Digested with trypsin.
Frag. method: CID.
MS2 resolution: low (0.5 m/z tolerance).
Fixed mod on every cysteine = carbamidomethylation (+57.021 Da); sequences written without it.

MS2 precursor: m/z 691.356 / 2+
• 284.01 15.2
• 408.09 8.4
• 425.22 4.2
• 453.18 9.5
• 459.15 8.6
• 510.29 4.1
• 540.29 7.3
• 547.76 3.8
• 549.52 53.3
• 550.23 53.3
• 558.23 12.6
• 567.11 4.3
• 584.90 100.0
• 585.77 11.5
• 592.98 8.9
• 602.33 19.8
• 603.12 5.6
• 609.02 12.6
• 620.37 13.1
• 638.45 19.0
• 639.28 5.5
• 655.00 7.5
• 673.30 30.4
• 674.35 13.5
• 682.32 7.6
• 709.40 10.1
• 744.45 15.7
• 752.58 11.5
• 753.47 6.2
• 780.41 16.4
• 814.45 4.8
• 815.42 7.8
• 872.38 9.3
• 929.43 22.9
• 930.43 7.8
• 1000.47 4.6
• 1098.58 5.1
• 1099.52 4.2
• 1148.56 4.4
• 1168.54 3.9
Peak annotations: 602.33 [y6], 673.30 [y7], 744.45 [y8], 815.42 [y9], 408.09 [y9 2+], 872.38 [y10], 929.43 [y11], 1000.47 [y12], 1168.54 [y14], 584.90 [y14 2+], 453.18 [b6], 510.29 [b7], 638.45 [b9], 709.40 [b10], 780.41 [b11], 1148.56 [b15], 425.22 [a6], 620.37 [y15 2+ or b9-H2O], 682.32 [precursor-H2O 2+], 639.28 [b9 13C], 674.35 [y7 13C]
Best match: AAAPAAGGAAAPAAESK [99%]
PTMs: none
Intensity explained: 58%
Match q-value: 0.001
Neutral mass: 1380.697 Da
Cleavage: one end was not made by the enzyme
Order not fixed by the main ion series: P4-A5, P12-E15, S16-K17